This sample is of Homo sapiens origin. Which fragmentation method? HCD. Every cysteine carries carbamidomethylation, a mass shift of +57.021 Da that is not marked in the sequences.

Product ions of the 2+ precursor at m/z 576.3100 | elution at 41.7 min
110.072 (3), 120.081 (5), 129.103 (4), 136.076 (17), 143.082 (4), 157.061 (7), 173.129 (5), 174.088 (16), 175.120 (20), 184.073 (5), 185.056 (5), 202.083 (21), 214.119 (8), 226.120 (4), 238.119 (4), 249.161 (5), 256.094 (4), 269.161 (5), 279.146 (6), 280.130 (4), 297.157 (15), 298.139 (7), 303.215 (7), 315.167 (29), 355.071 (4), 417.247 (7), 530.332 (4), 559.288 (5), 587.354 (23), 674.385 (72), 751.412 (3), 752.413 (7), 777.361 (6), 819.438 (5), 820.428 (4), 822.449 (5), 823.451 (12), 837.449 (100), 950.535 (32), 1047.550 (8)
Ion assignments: 136.076: imm(Y), 174.088: a2, 175.120: y1, 184.073: b2-H2O, 185.056: b2-NH3, 202.083: b2, 297.157: b3-H2O, 298.139: b3-NH3, 315.167: b3, 417.247: y3, 530.332: y4, 587.354: y5, 674.385: y6, 819.438: y7-H2O, 820.428: y7-NH3, 837.449: y7, 950.535: y8
Proposed peptide: NSLYSGLLER, 99%
Molecular formula: C50H82N14O17
Calculated mass: 1150.5982 Da
Matched intensity: 75%
Backbone bonds with an ion: 7 of 9
Precursor neutral mass: 1150.605 Da
Order not shown by the fragments: N1-S2, L8-E9